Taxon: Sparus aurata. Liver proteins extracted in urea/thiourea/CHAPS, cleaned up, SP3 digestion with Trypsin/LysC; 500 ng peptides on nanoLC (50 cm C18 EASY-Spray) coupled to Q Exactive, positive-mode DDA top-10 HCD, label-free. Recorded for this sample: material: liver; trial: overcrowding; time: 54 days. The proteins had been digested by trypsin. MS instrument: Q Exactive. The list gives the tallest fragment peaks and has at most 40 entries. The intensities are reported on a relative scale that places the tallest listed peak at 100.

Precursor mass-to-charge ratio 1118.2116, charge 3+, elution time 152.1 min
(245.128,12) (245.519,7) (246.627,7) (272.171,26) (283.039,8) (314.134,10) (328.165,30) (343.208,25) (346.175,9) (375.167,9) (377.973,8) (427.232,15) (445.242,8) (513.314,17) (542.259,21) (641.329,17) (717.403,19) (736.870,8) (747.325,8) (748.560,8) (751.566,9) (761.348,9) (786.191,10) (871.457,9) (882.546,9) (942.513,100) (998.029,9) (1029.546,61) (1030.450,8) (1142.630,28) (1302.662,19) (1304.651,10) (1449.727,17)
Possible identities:
#1 DVPFTVPDTITTWETEAFC(cam)LSPQGFGLAPR [fairly confident, 90%]
Modified residues: carbamidomethylation on C19
Error: +0.2 ppm
Share of listed intensity explained: 74%
Bonds covered: 9 of 29
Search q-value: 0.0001
Source protein: Alpha-2-macroglobulin bait region domain-containing protein (LOC115568978, A0A671UBV1)
Order not fixed by the main ion series: D1-A17, P22-Q23, G24-F25, G26-L27, P29-R30
Assigned peaks: y9 = 942.513, y10 = 1029.546, int PFT-H2O = 328.165, y11 = 1142.630, y2 = 272.171, y3 = 343.208, b5-H2O = 542.259, y12 = 1302.662, y7 = 717.403, b6-H2O = 641.329, y13 = 1449.727, y5 = 513.314, int PF = 245.128, int PDT = 314.134, int PFT = 346.175, int VPFT = 445.242